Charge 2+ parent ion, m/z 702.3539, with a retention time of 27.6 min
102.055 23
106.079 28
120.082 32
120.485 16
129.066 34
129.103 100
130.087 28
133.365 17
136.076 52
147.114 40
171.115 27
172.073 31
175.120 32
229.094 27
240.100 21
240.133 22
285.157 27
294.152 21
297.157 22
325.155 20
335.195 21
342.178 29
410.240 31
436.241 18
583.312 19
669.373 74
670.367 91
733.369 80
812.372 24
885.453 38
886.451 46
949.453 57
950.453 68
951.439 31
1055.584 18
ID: LGNGITDPSM[Oxidation]NIR
Assignment confidence: 0.99
Other possibilities: none in contention
Chemical formula: C57H98N18O21S
Calculated mass: 1402.6875 Da
Matched intensity: 38%
Backbone bonds with an ion: 6 of 12
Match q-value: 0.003
Protein: Probable transcriptional regulatory protein HAH1 (YGR021W, P53212)
Position in protein: 63-75
Interpreted peaks: 175.120 = y1 +R, 733.369 = y6, 949.453 = y8 +TD, 171.115 = b2 +LG, 285.157 = b3 +N, 342.178 = b4 +G, 669.373 = y6-CH4SO, 885.453 = y8-CH4SO, 325.155 = b4-NH3, 229.094 = int GNG, 950.453 = y8 isotope

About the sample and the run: Sample from Saccharomyces cerevisiae. Percoll-gradient purified mitochondria from YPGlyA-grown cells, guanidine lysis, acetone precipitation, tryptic digestion; Evosep One with Orbitrap Exploris 480, DDA positive mode; searches include phosphoadenosine (HKSTY) and phosphorylation variable modifications. Recorded for this sample: material: mitochondria; genotype: wild type; method: Orbitrap Exploris 480, DDA positive mode. The digesting enzyme was trypsin. These are HCD spectra.